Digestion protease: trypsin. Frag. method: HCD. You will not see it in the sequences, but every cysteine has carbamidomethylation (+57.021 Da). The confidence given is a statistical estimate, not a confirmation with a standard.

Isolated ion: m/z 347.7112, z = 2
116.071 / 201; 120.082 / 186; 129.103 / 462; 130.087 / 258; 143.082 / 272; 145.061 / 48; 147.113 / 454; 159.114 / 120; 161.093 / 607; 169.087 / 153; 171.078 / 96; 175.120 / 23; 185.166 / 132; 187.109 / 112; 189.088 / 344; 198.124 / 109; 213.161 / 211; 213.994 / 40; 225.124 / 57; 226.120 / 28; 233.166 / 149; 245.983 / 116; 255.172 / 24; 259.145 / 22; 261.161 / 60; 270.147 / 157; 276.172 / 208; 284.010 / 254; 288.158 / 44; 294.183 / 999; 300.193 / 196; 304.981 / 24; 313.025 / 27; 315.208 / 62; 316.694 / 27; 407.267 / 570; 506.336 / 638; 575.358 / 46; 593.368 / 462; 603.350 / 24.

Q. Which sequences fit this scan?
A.
  TSVLFK: 0.98

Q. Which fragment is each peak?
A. 120.08 is F immonium, 129.10 is y1-H2O, 130.09 is y1-NH3, 147.11 is y1, 159.11 is SV-CO internal, 161.09 is a2, 171.08 is b2-H2O, 185.17 is VL-CO internal, 187.11 is SV internal, 189.09 is b2, 213.16 is VL internal, 233.17 is LF-CO internal, 261.16 is LF internal, 270.15 is b3-H2O, 276.17 is y2-H2O, 288.16 is b3, 294.18 is y2, 300.19 is SVL internal, 407.27 is y3, 506.34 is y4, 575.36 is y5-H2O, 593.37 is y5

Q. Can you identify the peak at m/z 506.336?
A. That's y4 at m/z 506.336, in other words the last 4 residues (VLFK), charge 1+.

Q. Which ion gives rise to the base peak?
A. m/z 294.183 corresponds to y2, i.e. the last 2 residues (FK), charge 1+.